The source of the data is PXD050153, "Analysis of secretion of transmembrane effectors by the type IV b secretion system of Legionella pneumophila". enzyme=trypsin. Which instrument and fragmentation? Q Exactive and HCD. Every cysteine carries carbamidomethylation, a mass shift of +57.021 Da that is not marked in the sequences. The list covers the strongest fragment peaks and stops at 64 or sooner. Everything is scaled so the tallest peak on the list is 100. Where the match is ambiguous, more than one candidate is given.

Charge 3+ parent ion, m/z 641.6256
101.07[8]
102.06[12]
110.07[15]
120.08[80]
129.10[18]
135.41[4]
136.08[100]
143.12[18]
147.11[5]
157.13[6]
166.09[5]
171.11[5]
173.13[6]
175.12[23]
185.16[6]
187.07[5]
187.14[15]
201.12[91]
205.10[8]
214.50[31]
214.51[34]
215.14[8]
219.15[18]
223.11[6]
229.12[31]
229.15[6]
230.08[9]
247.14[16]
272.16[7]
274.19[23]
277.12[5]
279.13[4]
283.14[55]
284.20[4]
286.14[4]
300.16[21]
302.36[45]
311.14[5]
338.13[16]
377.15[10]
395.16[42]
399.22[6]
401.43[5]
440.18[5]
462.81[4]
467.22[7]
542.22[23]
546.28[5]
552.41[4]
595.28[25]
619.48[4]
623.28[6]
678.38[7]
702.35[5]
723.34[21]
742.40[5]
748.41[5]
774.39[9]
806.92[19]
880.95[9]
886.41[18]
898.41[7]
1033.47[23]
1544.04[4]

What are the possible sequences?
DLAVDM[+15.9949]TQFYQQYER
Chance of being right: 99%

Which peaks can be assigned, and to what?
136.08 (immonium Y) | 201.12 (a2) | 120.08 (immonium F) | 283.14 (int FY-CO) | 229.12 (b2) | 595.28 (y4) | 1033.47 (y7) | 175.12 (y1) | 300.16 (b3) | 723.34 (y5) | 886.41 (y6) | 143.12 (int AV-CO) | 102.06 (immonium E) | 377.15 (int M[+15.9949]TQ) | 101.07 (immonium Q) | 272.16 (a3) | 467.22 (y3) | 623.28 (y9-NH3^2+) | 399.22 (b4) | 171.11 (int AV) | 311.14 (int FY) | 286.14 (int AVD) | 284.20 (int LAV)

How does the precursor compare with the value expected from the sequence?
From the calculated m/z, 641.6245, an error of +1.7 ppm follows.

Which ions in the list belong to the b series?
b2, b3 and b4.

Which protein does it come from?
Succinate dehydrogenase iron-sulfur subunit (JBJ86_08280, A0AAN5PJA6), residues 105 to 119; the same sequence is also encoded elsewhere (other genes: 2).